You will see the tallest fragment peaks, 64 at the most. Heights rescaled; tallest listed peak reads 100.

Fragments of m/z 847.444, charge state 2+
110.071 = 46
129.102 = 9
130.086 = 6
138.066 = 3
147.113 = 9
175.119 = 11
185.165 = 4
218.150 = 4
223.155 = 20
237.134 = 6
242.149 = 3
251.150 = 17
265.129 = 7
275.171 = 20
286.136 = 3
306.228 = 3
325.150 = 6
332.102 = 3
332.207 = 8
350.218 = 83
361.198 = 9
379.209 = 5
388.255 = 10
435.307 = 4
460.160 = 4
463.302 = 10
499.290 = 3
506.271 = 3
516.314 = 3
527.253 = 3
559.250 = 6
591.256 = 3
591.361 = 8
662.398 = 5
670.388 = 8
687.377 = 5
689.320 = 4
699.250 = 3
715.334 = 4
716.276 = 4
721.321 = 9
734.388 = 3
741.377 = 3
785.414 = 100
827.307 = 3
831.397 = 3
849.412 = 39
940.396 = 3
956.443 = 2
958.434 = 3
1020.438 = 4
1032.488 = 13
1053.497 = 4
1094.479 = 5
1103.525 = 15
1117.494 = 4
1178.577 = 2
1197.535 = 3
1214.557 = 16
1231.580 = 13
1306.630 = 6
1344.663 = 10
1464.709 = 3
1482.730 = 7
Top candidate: IVHLQAGQC[+57.0215]GNQIGAK
Est. probability: 50%
Other candidates: IVHIQAGQC[+57.0215]GNQIGAK, 50%
Observed mass: 1692.873 Da
Ion assignments (best match): 350.218 is b3, 110.071 is imm. H, 223.155 is int. HL-CO, 275.171 is y3, 251.150 is int. HL, 1214.557 is y12-NH3, 1103.525 is y11, 1231.580 is y12, 1032.488 is y10, 1344.663 is y13, 388.255 is y4, 463.302 is b4, 147.113 is y1, 129.102 is y1-H2O, 332.207 is b3-H2O, 591.361 is b5, 1306.630 is b12, 237.134 is int. VH, 130.086 is y1-NH3, 379.209 is int. HLQ, 687.377 is y7, 662.398 is b6, 218.150 is y2, 185.165 is a2, 435.307 is a4, 460.160 is int. QC[+57.0215]GN, 499.290 is y5-NH3, 332.102 is int. C[+57.0215]GN, 516.314 is y5, 958.434 is y9-NH3, 1464.709 is y14-NH3, 242.149 is int. LQ, 1178.577 is b11

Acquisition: Species listed for the study: Spodoptera frugiperda and Trichoplusia ni. Sample conditions: strain: Sf21; material: cells; extract: tryptic peptides, high pH reversed-phase prefractionated; method: MaxQuant Andromeda peak list, HCD FTMS. The protease used was trypsin. Note that fragments of known charge are reported as if singly charged.